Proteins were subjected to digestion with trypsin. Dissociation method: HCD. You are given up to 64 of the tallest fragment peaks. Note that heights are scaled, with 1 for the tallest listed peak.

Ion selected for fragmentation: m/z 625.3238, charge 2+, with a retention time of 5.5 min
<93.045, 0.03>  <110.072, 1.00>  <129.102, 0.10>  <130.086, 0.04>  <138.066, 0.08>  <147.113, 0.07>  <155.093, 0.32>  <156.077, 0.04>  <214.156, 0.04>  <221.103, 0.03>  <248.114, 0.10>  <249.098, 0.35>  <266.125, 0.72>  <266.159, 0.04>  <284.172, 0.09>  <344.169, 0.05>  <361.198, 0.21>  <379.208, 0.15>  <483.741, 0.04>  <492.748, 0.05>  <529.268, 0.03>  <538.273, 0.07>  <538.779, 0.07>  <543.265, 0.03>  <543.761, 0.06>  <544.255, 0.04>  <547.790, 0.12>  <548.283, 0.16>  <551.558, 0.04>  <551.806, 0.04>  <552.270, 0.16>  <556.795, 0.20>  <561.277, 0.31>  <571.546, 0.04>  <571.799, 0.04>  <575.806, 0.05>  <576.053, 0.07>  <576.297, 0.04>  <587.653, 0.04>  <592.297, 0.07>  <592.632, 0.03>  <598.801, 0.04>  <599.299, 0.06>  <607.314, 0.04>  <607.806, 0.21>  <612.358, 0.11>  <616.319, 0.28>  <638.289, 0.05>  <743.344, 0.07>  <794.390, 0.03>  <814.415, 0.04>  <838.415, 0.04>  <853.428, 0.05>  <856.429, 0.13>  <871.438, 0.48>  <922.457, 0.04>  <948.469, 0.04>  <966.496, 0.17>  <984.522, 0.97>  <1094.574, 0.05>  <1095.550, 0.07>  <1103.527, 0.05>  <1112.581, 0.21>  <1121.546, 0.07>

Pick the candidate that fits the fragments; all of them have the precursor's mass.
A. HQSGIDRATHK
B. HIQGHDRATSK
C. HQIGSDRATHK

Which one? C, HQIGSDRATHK. Totals of matched b and y ions: 12 for A, 8 for B and 15 for C.

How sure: 99%
Assignments: imm(H) at 110.072; y(1)-H2O at 129.102; y(1)-NH3 at 130.086; y(1) at 147.113; b(2)-H2O at 248.114; b(2)-NH3 at 249.098; b(2) at 266.125; y(2)-H2O at 266.159; y(2) at 284.172; b(3)-H2O at 361.198; b(3) at 379.208; b(9)++ at 483.741; b(10)-H2O++ at 543.265; b(10)-NH3++ at 543.761; y(10)-H2O++ at 547.790; y(10)-NH3++ at 548.283; b(10)++ at 552.270; y(10)++ at 556.795; y(5) at 612.358; p-H2O++ at 616.319; b(6) at 638.289; b(7) at 794.390; y(7) at 814.415; y(8)-H2O at 853.428; y(8) at 871.438; b(9)-H2O at 948.469; y(9) at 984.522; y(10)-H2O at 1094.574; y(10)-NH3 at 1095.550; b(10) at 1103.527; y(10) at 1112.581